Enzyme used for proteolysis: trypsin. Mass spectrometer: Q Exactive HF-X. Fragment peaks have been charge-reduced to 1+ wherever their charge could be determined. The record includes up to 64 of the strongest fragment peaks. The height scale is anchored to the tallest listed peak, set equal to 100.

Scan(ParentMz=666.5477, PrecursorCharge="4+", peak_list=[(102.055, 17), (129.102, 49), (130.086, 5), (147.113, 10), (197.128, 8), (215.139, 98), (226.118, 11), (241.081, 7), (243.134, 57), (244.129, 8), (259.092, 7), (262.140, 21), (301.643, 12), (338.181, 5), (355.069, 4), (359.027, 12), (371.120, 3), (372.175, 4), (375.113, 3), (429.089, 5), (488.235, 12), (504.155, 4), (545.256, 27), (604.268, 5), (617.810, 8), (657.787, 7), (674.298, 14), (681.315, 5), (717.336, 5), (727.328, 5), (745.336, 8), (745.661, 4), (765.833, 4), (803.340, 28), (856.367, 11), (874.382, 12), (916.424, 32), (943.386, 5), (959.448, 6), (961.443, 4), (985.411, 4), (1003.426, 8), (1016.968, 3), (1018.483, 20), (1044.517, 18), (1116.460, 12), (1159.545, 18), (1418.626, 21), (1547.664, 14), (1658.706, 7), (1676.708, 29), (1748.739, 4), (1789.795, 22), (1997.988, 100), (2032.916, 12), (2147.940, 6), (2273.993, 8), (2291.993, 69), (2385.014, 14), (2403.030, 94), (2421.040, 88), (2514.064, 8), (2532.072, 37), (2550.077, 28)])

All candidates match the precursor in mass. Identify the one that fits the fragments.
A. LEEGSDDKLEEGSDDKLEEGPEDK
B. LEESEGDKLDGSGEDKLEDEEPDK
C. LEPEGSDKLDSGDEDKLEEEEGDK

Candidate A, LEEGSDDKLEEGSDDKLEEGPEDK.

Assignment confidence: 0.99
Ion assignments: 215.139 [a2], 2403.030 [y22-18], 2421.040 [y22], 2291.993 [y21], 243.134 [b2], 129.102 [y1-18], 2532.072 [y23-18], 916.424 [y8], 1676.708 [y15], 2550.077 [y23], 803.340 [y7], 545.256 [y5], 1789.795 [y16], 1418.626 [y13], 262.140 [y2], 1159.545 [y10], 1044.517 [y9], 102.055 [imm(E)], 674.298 [y6], 2385.014 [b22-17], 1547.664 [y14], 2032.916 [y18], 488.235 [y4], 874.382 [b8], 856.367 [b8-18], 147.113 [y1], 244.129 [y2-18], 2273.993 [y21-18], 241.081 [internal EE-18], 1658.706 [y15-18], 259.092 [internal EE], 959.448 [y17^2], 2147.940 [y19], 130.086 [y1-17], 372.175 [b3], 745.661 [y20^3], 1016.968 [y18^2], 375.113 [internal GSDD]